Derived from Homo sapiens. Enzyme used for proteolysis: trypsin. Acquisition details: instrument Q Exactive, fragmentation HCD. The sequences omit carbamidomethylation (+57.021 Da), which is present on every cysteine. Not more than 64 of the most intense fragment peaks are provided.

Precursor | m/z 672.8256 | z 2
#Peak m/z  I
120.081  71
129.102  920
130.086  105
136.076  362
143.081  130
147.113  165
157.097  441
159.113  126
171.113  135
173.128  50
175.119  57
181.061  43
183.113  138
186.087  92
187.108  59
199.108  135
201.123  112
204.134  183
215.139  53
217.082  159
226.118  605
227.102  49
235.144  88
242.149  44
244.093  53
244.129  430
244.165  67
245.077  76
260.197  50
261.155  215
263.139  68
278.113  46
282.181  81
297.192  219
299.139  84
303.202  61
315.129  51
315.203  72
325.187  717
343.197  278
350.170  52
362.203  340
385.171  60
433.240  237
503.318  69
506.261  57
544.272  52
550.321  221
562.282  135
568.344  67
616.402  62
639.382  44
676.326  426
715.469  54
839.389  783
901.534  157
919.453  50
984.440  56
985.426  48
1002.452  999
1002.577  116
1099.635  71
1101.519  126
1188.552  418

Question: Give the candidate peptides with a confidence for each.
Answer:
  (carb)-ISVYYNEATGGK: probable

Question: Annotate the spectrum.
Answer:
  129.102 a1
  130.086 y1-NH3
  136.076 Y immonium
  147.113 y1
  157.097 b1
  187.108 y2-NH3
  204.134 y2
  226.118 b2-H2O
  235.144 int(VY-CO)
  244.093 int(NE)
  244.129 b2
  261.155 y3
  263.139 int(VY)
  278.113 int(YN)
  315.129 int(NEA)
  315.203 a3
  325.187 b3-H2O
  343.197 b3
  350.170 int(SVY)
  362.203 y4
  433.240 y5
  506.261 b4
  544.272 y6-H2O
  562.282 y6
  676.326 y7
  839.389 y8
  984.440 y9-H2O
  985.426 y9-NH3
  1002.452 y9
  1101.519 y10
  1188.552 y11

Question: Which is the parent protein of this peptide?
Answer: Tubulin beta chain (TUBB, P07437), residues 47 to 58.

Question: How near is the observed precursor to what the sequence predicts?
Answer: The theoretical value, m/z 672.8251, yields a relative error of +0.7 ppm.